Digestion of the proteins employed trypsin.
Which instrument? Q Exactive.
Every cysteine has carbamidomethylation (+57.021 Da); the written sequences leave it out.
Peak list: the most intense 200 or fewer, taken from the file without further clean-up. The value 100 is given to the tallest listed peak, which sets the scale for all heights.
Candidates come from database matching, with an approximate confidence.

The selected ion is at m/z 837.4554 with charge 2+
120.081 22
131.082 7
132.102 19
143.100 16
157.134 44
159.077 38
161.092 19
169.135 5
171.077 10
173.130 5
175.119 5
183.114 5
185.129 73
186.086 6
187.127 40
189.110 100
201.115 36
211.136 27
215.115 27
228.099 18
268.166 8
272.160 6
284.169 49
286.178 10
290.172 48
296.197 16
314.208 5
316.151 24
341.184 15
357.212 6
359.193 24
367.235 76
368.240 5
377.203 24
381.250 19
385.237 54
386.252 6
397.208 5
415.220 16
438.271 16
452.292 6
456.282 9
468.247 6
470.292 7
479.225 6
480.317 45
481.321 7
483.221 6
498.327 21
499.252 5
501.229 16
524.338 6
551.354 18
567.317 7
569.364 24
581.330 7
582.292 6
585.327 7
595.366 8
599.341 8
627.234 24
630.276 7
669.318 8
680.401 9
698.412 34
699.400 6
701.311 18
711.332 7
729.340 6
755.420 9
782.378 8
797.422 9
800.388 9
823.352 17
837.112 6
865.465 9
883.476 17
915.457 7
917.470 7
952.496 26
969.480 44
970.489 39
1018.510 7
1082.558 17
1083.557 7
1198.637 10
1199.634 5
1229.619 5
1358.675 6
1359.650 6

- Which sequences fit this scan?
  AIVTLAEGQSIDVSTGL
Confidence: very high, 99%

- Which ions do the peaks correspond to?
  367.24 b4-H2O, 185.13 b2, 385.24 b4, 290.17 y3, 480.32 b5-H2O, 157.13 a2, 698.41 b7, 952.50 b10-H2O, 359.19 y4-H2O, 377.20 y4, 316.15 SID internal, 569.36 b6, 498.33 b5, 132.10 y1, 551.35 b6-H2O, 883.48 b9, 415.22 TLAE internal, 296.20 IVT-H2O internal, 286.18 TLA internal, 1198.64 b12, 755.42 b8, 865.47 b9-H2O, 680.40 b7-H2O, 268.17 TLA-H2O internal, 481.32 b5-H2O M+1, 272.16 y3-H2O, 1199.63 b12 M+1, 314.21 IVT internal, 368.24 b4-H2O M+1

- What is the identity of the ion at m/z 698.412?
  That's b7 at m/z 698.412, in other words the first 7 residues (AIVTLAE), charge 1+.

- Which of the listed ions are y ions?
  y1, y3 and y4.

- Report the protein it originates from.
  Large ribosomal subunit protein uL23 (rplW, Q57CR0), residues 81 to 97.

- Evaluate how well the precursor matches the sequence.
  Against the calculated m/z of 837.4514, the error is +4.7 ppm.